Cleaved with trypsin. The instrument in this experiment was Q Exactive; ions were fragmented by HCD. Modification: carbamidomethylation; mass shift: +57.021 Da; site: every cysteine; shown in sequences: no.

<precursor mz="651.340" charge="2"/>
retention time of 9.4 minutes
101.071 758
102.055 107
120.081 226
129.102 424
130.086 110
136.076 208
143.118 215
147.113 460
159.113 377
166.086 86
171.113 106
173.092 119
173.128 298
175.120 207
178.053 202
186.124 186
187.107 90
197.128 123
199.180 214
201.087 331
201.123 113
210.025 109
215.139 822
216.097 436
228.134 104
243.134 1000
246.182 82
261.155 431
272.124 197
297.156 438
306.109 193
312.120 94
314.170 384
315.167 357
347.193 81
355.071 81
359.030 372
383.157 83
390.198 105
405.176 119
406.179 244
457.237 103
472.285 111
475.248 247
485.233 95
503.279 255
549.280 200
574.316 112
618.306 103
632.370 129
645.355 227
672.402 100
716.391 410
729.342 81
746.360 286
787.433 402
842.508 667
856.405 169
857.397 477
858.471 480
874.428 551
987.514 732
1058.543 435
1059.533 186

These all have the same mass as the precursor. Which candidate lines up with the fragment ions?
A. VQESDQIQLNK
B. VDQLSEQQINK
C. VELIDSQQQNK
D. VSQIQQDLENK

The peptide is VSQIQQDLENK (D). The counts of b and y ions that match are 4 for A, 2 for B, 2 for C and 10 for D.

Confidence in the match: 99%
Annotated peaks: 101.071 = imm. Q; 987.514 = y8; 874.428 = y7; 857.397 = y7-NH3; 147.113 = y1; 297.156 = b3-H2O; 261.155 = y2; 129.102 = y1-H2O; 159.113 = a2; 315.167 = b3; 746.360 = y6; 503.279 = y4; 549.280 = y9-H2O(2+); 856.405 = y7-H2O; 130.086 = y1-NH3; 102.055 = imm. E; 390.198 = y3; 457.237 = int. SQIQ; 618.306 = y5; 485.233 = int. IQQD; 187.107 = b2; 729.342 = y6-NH3